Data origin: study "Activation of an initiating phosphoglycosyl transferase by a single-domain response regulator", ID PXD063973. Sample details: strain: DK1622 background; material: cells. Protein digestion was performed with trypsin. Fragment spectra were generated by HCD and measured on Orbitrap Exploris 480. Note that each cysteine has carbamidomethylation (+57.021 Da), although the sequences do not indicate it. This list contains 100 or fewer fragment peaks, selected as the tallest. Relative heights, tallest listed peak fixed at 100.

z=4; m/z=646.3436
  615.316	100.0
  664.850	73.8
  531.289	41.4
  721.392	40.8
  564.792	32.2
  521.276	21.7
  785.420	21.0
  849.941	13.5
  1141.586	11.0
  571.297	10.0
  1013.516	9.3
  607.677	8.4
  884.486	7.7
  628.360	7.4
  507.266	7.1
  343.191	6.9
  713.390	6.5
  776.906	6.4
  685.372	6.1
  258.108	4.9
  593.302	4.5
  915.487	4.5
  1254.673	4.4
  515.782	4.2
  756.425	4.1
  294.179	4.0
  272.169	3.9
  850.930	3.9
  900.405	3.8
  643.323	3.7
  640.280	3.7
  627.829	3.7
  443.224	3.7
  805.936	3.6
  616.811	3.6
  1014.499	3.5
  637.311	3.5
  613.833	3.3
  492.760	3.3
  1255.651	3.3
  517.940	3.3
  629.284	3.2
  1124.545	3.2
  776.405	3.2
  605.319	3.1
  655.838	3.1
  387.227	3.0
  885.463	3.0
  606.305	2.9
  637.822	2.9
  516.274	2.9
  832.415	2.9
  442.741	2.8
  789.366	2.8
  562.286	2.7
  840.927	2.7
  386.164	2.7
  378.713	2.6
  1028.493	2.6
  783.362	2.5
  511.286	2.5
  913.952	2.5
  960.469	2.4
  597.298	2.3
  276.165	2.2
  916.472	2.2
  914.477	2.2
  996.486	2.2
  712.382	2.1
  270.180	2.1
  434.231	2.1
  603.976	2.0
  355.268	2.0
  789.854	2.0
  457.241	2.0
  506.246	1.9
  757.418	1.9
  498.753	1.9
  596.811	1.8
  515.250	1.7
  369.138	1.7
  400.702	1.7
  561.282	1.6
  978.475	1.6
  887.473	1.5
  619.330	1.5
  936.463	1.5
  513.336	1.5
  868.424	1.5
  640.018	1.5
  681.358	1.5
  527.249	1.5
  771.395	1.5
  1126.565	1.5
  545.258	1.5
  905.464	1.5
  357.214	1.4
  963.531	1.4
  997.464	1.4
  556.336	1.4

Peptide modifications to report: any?
No.

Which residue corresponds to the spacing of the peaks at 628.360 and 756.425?
The interval measures 128.065 and matches glutamine (Q), residue mass 128.059.

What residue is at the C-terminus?
Arginine (R).

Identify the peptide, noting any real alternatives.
{"IKLSADQQEQLVTSGALDEAGRPR": "99%"}

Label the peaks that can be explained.
* 272.169 = y(2)
* 556.336 = y(5)
* 685.372 = y(6)
* 343.191 = y(6)++
* 400.702 = y(7)++
* 457.241 = y(8)++
* 492.760 = y(9)++
* 521.276 = y(10)++
* 564.792 = y(11)++
* 615.316 = y(12)++
* 664.850 = y(13)++
* 721.392 = y(14)++
* 785.420 = y(15)++
* 849.941 = y(16)++
* 355.268 = b(3)
* 513.336 = b(5)
* 628.360 = b(6)
* 756.425 = b(7)
* 378.713 = b(7)++
* 884.486 = b(8)
* 442.741 = b(8)++
* 1013.516 = b(9)
* 507.266 = b(9)++
* 1141.586 = b(10)
* 571.297 = b(10)++
* 1254.673 = b(11)
* 627.829 = b(11)++
* 783.362 = y(7)-NH3
* 606.305 = y(12)-H2O++
* 655.838 = y(13)-H2O++
* 712.382 = y(14)-H2O++
* 776.405 = y(15)-H2O++
* 776.906 = y(15)-NH3++
* 840.927 = y(16)-H2O++
* 905.464 = y(17)-NH3++
* 434.231 = b(8)-NH3++
* 996.486 = b(9)-NH3
* 498.753 = b(9)-NH3++
* 1124.545 = b(10)-NH3
* 562.286 = b(10)-H2O++
* 619.330 = b(11)-NH3++
* 258.108 = internal QE
* 386.164 = internal QQE

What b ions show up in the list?
b3, b5, b6, b7, b8, b9, b10 and b11.

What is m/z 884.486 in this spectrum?
The signal at m/z 884.486 is annotated b(8): the first 8 residues (IKLSADQQ), charge 1+.